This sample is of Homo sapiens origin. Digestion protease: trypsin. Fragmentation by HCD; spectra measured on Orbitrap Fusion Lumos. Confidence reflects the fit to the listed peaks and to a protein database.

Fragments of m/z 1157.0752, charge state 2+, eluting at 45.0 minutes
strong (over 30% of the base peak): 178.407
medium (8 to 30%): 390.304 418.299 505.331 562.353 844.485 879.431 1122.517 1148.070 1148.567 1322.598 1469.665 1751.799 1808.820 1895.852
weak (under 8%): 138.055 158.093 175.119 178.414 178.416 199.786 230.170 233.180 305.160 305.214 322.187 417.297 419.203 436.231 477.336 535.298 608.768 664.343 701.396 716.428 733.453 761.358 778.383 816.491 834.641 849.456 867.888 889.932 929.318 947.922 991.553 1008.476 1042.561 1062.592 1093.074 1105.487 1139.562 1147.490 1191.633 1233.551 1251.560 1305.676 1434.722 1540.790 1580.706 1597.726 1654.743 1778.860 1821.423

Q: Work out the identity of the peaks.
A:
y1 175.119
y2 322.187
y3 436.231
y4 535.298
y5 664.343
y6 778.383
y7 879.431
y8 1008.476
y9 1122.517
y10 1251.560
y11 1322.598
y12 1469.665
y13 1597.726
y14 1654.743
y15 1751.799
y16 1808.820
y17 1895.852
b1 418.299
b2 505.331
b3 562.353
b5 716.428
b6 844.485
b7 991.553
b8 1062.592
b9 1191.633
b10 1305.676
b11 1434.722
b14 1778.860
y1-17 158.093
y2-17 305.160
y3-17 419.203
y6-17 761.358
y9-17 1105.487
y10-18 1233.551
y13-17 1580.706
y15-17^2 867.888
a1 390.304
a2 477.336
a6 816.491
precursor-18^2 1148.070
precursor-17^2 1148.567
cleaved tag 305.214

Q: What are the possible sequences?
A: [TMTpro]-LSGPGQFAENETNEVNFR
Estimated confidence: 99%
Lower-ranked matches: -

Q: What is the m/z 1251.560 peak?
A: You are looking at y10 at m/z 1251.560, which corresponds to the last 10 residues (ENETNEVNFR), charge 1+.